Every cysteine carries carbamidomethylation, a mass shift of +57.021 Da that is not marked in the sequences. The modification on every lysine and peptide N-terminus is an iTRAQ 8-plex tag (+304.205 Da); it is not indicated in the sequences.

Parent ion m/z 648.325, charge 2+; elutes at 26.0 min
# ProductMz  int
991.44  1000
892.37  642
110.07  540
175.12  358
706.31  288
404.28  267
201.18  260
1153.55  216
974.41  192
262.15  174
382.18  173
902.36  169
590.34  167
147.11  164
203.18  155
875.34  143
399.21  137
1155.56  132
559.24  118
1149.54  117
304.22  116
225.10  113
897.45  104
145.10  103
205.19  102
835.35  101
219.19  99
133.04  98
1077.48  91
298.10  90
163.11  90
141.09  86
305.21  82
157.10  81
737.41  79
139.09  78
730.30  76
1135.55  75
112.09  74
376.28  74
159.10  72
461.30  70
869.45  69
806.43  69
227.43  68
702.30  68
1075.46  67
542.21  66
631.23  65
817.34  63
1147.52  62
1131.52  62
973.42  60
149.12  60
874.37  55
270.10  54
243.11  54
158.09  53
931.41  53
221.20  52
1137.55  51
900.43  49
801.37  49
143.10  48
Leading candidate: VGEFCHSR (99%)
Backbone bonds with an ion: 7 of 7 | Source protein: Ubiquitin-like modifier-activating enzyme 1 (UBA1, A0A452FHX6) | Location: 283-290 | Protein's organism: Capra hircus | Measured neutral mass: 1294.635 Da | Order not shown by the fragments: none
Fragment matches:
m/z 175.12: y1
m/z 262.15: y2
m/z 399.21: y3
m/z 559.24: y4
m/z 706.31: y5
m/z 835.35: y6
m/z 892.37: y7
m/z 404.28: b1
m/z 461.30: b2
m/z 590.34: b3
m/z 737.41: b4
m/z 897.45: b5
m/z 158.09: y1-NH3
m/z 382.18: y3-NH3
m/z 542.21: y4-NH3
m/z 817.34: y6-H2O
m/z 874.37: y7-H2O
m/z 875.34: y7-NH3
m/z 376.28: a1
m/z 869.45: a5
m/z 225.10: int(HS)
m/z 270.10: int(CH-CO)
m/z 298.10: int(CH)
m/z 110.07: H immonium
m/z 112.09: R-NH3 immonium
m/z 133.04: C(cam) immonium
m/z 305.21: intact tag

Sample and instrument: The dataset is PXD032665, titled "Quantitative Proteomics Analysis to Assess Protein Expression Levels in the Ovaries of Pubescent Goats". The sample was taken from Capra hircus. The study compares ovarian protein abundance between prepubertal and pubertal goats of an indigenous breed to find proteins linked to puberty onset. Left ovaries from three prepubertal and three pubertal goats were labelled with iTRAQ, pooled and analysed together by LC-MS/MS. The sample: strain: Anhui white goat; material: ovary; itraq mix: prepubertal and pubertal ovaries. Proteins were digested with trypsin. Measured on Q Exactive HF.